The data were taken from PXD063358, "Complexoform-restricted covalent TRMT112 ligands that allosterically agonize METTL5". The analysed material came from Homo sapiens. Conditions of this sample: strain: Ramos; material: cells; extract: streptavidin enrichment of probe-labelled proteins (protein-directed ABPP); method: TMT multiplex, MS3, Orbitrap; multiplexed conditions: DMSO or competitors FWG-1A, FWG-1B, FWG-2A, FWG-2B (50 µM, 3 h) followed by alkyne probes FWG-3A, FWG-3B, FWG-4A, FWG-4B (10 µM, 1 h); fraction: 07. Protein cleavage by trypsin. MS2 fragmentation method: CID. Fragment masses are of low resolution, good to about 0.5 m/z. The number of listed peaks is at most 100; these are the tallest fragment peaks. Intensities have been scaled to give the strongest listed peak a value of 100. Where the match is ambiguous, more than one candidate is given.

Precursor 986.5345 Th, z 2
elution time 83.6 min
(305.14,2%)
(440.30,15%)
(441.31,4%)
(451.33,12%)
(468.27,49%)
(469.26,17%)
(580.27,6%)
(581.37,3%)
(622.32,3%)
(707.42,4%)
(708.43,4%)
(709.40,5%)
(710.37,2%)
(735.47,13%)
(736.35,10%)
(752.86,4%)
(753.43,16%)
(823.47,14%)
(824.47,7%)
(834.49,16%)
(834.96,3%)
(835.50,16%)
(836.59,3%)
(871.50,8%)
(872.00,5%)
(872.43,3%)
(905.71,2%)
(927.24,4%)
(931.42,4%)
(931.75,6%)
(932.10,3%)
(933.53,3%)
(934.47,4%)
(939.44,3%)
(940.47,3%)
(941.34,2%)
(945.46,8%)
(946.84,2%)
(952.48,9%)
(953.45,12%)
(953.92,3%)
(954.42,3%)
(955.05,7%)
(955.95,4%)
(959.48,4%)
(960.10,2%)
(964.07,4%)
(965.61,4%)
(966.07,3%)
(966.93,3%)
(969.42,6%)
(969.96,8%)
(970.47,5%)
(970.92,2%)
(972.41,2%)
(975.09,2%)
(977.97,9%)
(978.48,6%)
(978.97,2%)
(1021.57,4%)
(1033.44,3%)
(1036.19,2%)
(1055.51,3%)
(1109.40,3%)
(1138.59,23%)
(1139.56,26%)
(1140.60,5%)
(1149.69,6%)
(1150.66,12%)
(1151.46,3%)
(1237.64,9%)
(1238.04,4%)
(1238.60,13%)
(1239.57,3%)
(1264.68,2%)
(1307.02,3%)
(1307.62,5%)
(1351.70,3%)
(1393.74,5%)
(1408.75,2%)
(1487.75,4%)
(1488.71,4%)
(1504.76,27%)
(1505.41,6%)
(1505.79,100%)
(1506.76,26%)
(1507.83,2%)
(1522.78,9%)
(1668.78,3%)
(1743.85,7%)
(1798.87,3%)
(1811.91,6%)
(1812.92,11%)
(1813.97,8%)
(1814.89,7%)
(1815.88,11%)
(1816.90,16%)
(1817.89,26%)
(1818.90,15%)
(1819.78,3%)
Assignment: (tmtpro)-YPGLVWENEEK(tmtpro) (near certain)
Molecular formula: C79[13C]14H140N16[15N]4O26 | Share of listed intensity explained: 31% | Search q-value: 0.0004 | Stretches of unproven order: P2-G3
Identified fragments: 451.33 is y1 | 580.27 is y2 | 709.40 is y3 | 823.47 is y4 | 952.48 is y5 | 1138.59 is y6 | 1237.64 is y7 | 1504.76 is y10 | 752.86 is y10^2 | 468.27 is b1 | 622.32 is b3 | 735.47 is b4 | 834.49 is b5 | 1149.69 is b7 | 934.47 is y5-H2O | 1487.75 is y10-NH3 | 440.30 is a1 | 707.42 is a4 | 469.26 is b1 isotope | 581.37 is y2 isotope | 710.37 is y3 isotope | 824.47 is y4 isotope | 1488.71 is y10-NH3 isotope